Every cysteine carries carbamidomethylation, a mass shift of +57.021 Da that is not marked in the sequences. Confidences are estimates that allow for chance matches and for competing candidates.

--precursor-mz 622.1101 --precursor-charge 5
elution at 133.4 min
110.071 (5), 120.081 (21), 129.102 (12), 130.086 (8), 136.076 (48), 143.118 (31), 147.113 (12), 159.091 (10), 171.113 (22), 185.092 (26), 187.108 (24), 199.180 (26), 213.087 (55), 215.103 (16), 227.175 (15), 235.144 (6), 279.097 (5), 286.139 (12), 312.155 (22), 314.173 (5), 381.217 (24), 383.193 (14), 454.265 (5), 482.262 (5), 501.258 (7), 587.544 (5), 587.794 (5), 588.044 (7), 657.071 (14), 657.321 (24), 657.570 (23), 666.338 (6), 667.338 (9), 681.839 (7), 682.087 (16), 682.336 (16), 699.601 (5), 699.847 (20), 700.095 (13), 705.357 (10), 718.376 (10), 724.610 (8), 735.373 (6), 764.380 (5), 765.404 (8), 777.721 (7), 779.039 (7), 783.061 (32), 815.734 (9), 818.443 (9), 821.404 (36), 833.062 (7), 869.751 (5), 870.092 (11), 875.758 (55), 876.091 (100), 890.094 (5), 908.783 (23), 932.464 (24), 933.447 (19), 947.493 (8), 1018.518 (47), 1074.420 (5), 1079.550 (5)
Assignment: PDVAVYDGSWSEWFRRAPPESRVSQGK (high, 90%)
Modifications: none | Chemical formula: C139H204N40O42 | Calculated mass: 3105.5057 Da | Precursor error: +2.7 ppm | Share of listed intensity explained: 60% | Bond coverage: 8 of 26 | From protein: Thiosulfate sulfurtransferase (TST, Q16762) | Location: 267-293 | Organism: Homo sapiens | Measured neutral mass: 3105.514 Da | Residues whose order the peaks leave open: P1-D2, G8-E20, S21-G26
Assignments: 120.081 (immonium F), 129.102 (y1-H2O), 130.086 (y1-NH3), 136.076 (immonium Y), 143.118 (int(VA-CO)), 147.113 (y1), 159.091 (immonium W), 171.113 (int(VA)), 185.092 (a2), 187.108 (y2-NH3), 213.087 (b2), 215.103 (int(DV)), 279.097 (int(YD)), 286.139 (int(DVA)), 312.155 (b3), 381.217 (y7 2+), 383.193 (b4), 454.265 (a5), 482.262 (b5), 783.061 (y20 3+), 821.404 (y21 3+), 875.758 (y22 3+), 876.091 (y22 3+ isotope), 908.783 (y23 3+), 932.464 (y24 3+)

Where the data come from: Sample species: Homo sapiens. Experimental condition: method: Q Exactive, LC-MS/MS. Enzyme: trypsin. Note that fragmentation was by HCD.